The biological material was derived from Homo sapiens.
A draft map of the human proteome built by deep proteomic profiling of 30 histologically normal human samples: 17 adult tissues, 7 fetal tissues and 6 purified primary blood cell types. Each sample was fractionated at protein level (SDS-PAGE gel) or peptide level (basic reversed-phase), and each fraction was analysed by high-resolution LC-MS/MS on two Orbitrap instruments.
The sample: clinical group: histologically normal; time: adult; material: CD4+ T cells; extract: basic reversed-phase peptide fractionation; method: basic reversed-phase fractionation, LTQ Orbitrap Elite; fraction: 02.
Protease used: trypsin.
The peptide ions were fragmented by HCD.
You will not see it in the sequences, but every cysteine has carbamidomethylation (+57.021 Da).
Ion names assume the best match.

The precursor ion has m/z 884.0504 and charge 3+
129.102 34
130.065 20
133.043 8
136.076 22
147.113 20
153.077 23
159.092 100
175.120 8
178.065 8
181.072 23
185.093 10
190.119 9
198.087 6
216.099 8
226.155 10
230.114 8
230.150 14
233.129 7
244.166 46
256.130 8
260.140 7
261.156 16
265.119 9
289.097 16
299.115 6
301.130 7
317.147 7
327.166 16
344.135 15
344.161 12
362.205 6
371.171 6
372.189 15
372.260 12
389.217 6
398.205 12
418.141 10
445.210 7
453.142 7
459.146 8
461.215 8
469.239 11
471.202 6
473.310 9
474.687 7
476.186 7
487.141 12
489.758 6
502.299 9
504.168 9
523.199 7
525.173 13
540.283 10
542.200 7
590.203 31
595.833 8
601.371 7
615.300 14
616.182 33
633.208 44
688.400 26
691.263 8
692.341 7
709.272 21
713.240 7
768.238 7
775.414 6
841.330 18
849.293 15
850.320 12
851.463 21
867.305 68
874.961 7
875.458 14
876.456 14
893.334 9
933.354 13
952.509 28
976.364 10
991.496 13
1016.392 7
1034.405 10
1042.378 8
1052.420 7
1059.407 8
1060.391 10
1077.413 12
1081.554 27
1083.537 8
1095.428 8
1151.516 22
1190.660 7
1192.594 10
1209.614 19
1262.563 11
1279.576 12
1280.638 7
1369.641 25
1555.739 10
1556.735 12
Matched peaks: y(1)-H2O 129.102, imm. C(cam) 133.043, imm. Y 136.076, y(1) 147.113, a(1) 153.077, imm. W 159.092, b(1) 181.072, y(2)-H2O 226.155, y(2) 244.166, internal SQT 317.147, b(2) 344.135, y(3) 372.260, internal CQE 418.141, internal YCE 453.142, y(4) 473.310, b(3) 504.168, y(5) 601.371, b(4) 633.208, y(6) 688.400, y(7) 851.463, b(6) 893.334, y(8) 952.509, b(7)-H2O 976.364, b(15)-H2O²⁺ 1016.392, b(8)-H2O 1077.413, y(9) 1081.554, b(8) 1095.428, y(10)-NH3 1192.594, y(10) 1209.614, y(11) 1369.641, y(12) 1555.739, y(12) M+1 1556.735
Peptide candidates: {"[+43.0058]-HYCEPYTTWCQETYSQTKPK": "very strong"}
PTMs: carbamylation on the N-terminus
Chemical formula: C116H164N30O38S2
Calculated mass: 2649.1264 Da
Error: +1.1 ppm
Intensity explained: 44%
From protein: MICOS complex subunit MIC26 (APOO, Q9BUR5)
Position in protein: 69-88
Protein's organism: Homo sapiens
Neutral mass: 2649.129 Da
Stretches of unproven order: P5-Y6